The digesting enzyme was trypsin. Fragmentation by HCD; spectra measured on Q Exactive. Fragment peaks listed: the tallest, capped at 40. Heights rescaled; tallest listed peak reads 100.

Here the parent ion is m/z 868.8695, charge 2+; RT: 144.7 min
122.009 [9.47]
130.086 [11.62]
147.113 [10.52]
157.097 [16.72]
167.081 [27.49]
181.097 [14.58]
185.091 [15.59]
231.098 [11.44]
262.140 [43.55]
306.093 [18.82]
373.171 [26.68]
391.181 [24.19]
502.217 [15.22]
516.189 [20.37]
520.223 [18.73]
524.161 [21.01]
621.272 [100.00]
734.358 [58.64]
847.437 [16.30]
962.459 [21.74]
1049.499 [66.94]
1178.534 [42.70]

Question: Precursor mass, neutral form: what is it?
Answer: It comes to 1735.724 Da, via (m/z − 1.00728) × 2.

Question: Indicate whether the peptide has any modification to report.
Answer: Yes (methylthio (MMTS) blocking on C3).

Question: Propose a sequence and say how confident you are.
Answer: QPC[+45.9877]PSESDIITEEDK - 99%

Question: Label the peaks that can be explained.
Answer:
ion	m/z
y1-NH3	130.086
y1	147.113
PS-CO internal	157.097
PS-H2O internal	167.081
PS internal	185.091
TE internal	231.098
y2	262.140
y3-H2O	373.171
y3	391.181
y4-H2O	502.217
PSESD internal	516.189
y4	520.223
y5	621.272
y6	734.358
y7	847.437
y8	962.459
y9	1049.499
y10	1178.534

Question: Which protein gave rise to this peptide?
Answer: PC4 and SFRS1-interacting protein (PSIP1, O75475), residues 202 to 216.

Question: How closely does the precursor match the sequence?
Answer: The theoretical value, m/z 868.8713, yields a relative error of -2.1 ppm.